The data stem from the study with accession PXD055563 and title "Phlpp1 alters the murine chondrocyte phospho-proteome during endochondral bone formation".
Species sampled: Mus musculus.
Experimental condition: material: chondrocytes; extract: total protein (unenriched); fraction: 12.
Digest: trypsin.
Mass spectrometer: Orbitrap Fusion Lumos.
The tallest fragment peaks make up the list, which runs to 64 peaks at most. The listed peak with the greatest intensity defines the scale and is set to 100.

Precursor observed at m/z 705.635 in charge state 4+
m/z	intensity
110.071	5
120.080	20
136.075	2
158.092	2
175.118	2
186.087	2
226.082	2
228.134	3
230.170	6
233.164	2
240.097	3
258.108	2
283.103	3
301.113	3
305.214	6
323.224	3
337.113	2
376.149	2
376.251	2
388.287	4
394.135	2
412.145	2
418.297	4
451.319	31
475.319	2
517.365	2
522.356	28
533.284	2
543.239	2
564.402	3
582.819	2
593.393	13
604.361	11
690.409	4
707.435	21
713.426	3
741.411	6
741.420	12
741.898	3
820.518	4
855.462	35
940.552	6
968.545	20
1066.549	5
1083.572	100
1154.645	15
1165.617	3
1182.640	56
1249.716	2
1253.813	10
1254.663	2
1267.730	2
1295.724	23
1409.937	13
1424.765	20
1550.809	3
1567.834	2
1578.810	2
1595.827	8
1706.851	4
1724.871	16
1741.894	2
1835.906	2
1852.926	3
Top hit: [TMTpro]-LGEHNIDVLEGNEQFINAAK[TMTpro] (prob. 0.99)
Formula: C112[13C]14H201N29[15N]4O39
Theoretical neutral mass: 2818.5111 Da
Matched intensity: 86%
Bond coverage: 18 of 19
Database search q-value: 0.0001
Observed mass: 2818.511 Da
Residues the ladder does not order: G11-N12
Assigned peaks:
110.071	5	imm. H
120.080	20	imm. F
136.075	2	unknown
158.092	2	int(NA-CO)
175.118	2	unknown
186.087	2	int(NA)
226.082	2	unknown
228.134	3	int(NI)
230.170	6	unknown
233.164	2	unknown
240.097	3	int(EQ-H2O)
258.108	2	int(EQ)
283.103	3	int(EGN-H2O)
301.113	3	int(EGN)
305.214	6	intact tag
323.224	3	unknown
337.113	2	unknown
376.149	2	unknown
376.251	2	unknown
388.287	4	unknown
394.135	2	unknown
412.145	2	unknown
418.297	4	b_1
451.319	31	y_1
475.319	2	b_2
517.365	2	unknown
522.356	28	y_2
533.284	2	b_7-H2O^2+
543.239	2	unknown
564.402	3	unknown
582.819	2	b_8-H2O^2+
593.393	13	y_3
604.361	11	b_3
690.409	4	y_4-NH3
707.435	21	y_4
713.426	3	a_4
741.411	6	unknown
741.420	12	b_4
741.898	3	unknown
820.518	4	y_5
855.462	35	b_5
940.552	6	a_6
968.545	20	b_6
1066.549	5	b_7-NH3
1083.572	100	b_7
1154.645	15	a_8
1165.617	3	b_8-NH3
1182.640	56	b_8
1249.716	2	unknown
1253.813	10	unknown
1254.663	2	unknown
1267.730	2	a_9
1295.724	23	b_9
1409.937	13	unknown
1424.765	20	b_10
1550.809	3	unknown
1567.834	2	a_12
1578.810	2	b_12-NH3
1595.827	8	b_12
1706.851	4	b_13-H2O
1724.871	16	b_13
1741.894	2	unknown
1835.906	2	b_14-NH3
1852.926	3	b_14